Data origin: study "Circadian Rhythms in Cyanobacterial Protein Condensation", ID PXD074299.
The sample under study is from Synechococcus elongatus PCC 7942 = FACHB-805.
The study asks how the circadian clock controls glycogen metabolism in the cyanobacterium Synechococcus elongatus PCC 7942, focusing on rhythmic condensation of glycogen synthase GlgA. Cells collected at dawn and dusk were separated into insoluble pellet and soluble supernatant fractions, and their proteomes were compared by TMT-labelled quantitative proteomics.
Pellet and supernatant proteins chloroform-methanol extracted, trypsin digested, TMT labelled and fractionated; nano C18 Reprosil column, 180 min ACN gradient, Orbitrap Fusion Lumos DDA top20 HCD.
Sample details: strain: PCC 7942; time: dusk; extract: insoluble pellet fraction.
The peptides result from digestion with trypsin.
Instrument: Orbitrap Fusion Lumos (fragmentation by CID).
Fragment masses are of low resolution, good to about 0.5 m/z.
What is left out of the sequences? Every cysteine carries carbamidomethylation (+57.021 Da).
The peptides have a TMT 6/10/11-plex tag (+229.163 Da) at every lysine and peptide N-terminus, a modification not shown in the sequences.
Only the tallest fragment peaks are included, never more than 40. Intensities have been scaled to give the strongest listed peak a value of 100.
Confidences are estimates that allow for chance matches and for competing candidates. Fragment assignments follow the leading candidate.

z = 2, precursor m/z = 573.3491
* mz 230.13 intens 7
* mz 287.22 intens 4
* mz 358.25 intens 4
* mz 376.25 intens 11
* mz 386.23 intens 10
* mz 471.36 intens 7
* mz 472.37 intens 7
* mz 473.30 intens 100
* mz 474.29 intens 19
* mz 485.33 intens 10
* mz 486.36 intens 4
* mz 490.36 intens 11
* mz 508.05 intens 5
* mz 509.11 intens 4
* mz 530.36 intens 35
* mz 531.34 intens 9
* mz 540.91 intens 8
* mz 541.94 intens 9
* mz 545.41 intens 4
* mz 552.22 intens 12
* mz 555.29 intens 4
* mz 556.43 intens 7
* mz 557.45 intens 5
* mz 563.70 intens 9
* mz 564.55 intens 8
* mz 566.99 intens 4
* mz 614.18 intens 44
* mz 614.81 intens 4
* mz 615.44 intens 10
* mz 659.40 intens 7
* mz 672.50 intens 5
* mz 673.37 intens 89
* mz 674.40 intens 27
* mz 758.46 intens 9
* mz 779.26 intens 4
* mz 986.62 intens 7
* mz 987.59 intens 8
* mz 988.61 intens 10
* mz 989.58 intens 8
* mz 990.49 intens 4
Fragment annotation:
  376.25 y_1
  473.30 y_2
  471.36 b_3
  673.37 b_5
  530.36 a_4
  474.29 y_2 iso1
  674.40 b_5 iso1
First choice: AGLSDPK, 0.85
Elemental formula: C45[13C]8H90N10[15N]2O15
Calculated monoisotopic mass: 1144.6858 Da
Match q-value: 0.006
Residues whose order the peaks leave open: A1-L3, S4-D5